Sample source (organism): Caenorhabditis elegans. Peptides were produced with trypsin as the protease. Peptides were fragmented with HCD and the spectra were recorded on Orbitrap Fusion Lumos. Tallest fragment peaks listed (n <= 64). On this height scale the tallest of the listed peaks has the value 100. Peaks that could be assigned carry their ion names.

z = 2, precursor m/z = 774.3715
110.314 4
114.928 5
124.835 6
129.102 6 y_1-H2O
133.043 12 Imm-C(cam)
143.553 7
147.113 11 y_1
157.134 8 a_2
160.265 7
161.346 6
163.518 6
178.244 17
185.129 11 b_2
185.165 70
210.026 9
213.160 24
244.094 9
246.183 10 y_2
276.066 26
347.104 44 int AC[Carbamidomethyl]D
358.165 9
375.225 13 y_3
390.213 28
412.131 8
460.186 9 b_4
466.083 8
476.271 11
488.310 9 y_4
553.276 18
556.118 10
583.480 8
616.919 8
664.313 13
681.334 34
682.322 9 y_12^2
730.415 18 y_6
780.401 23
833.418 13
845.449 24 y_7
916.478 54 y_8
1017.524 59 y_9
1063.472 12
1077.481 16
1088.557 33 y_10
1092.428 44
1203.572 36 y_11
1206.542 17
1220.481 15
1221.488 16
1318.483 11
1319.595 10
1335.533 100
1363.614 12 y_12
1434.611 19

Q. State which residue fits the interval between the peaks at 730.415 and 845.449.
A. The gap equals 115.034 and corresponds to aspartate (D), which has a residue mass of 115.027.

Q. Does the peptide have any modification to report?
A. Yes, it bears carbamidomethylation on C3.

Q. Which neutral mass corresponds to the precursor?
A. 1546.728 Da, the result of (m/z minus 1.00728) times 2.

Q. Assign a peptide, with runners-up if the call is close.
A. LAC[Carbamidomethyl]DATADNQLEVK (confidence 0.99)